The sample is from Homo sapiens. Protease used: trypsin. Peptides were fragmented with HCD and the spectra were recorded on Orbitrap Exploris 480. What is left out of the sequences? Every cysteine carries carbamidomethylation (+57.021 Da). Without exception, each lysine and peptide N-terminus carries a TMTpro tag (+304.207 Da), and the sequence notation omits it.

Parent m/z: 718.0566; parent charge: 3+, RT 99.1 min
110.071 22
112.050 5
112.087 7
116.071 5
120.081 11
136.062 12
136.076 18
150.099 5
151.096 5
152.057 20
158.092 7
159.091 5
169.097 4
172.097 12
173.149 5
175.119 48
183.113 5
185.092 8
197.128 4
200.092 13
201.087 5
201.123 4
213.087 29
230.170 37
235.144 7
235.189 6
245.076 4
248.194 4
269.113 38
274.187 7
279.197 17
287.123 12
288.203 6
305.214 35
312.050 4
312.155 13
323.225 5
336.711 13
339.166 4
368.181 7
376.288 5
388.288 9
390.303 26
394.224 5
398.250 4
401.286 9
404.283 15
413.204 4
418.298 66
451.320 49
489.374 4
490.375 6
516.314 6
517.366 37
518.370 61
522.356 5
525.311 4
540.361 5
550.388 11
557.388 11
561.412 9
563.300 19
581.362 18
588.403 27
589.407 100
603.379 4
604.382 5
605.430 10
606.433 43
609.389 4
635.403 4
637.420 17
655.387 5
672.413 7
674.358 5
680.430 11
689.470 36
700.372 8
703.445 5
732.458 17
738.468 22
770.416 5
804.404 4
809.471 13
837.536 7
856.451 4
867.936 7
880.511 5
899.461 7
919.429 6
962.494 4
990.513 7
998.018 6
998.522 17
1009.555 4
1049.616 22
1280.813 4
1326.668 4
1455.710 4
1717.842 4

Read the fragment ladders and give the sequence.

Given a precursor m/z of 718.0566 and a charge of 3+, the neutral mass equals 2151.148 Da.

The y ions, taken from the C-terminus, build up from water plus a proton (19.018):
y1 175.119: +156.101 = R
y2 288.203: +113.084 = L/I
y3 401.286: +113.083 = L/I
y4 557.388: +156.102 = R
y5 672.413: +115.025 = D
Interval from the last y ion to the full peptide (MH+): 1479.74 = a gap that this step does not resolve

b series from the N-terminal end, starting value H+ (1.007):
b1 418.298: +417.291 = L/I with the terminal +304.21
b2 581.362: +163.064 = Y
b3 680.430: +99.068 = V
b4 809.471: +129.041 = E
b5 880.511: +71.040 = A
b6 1009.555: +129.044 = E

The complement of y 672.413 lies 471.19 from b 1009.555: a gap that this step does not resolve

So far the sequence reads LYVEAE<gap 471.19>DRLLR, with masses in place of the unread parts. I and L are not distinguished.

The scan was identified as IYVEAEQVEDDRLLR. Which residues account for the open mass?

The gap of 471.19 is QVED, calculated 471.197.
Its calculated mass is 2151.150 Da, and the precursor gives 2151.148.

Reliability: 99%
Peak annotations:
imm R-NH3	112.087
imm Y	136.076
y(1)-NH3	158.092
y(1)	175.119
y(4) 2+	279.197
y(2)	288.203
intact tag	305.214
y(5) 2+	336.711
a(1)	390.303
y(6) 2+	394.224
y(3)	401.286
b(1)	418.298
y(4)-NH3	540.361
y(4)	557.388
y(9)-H2O 2+	563.300
b(2)	581.362
y(5)-NH3	655.387
y(5)	672.413
b(3)	680.430
y(6)-NH3	770.416
b(4)	809.471
y(14) 2+	867.936
b(5)	880.511
y(7)-NH3	899.461
y(8)-NH3	998.522
b(6)	1009.555
y(11)-NH3	1326.668
y(12)-NH3	1455.710
y(14)-NH3	1717.842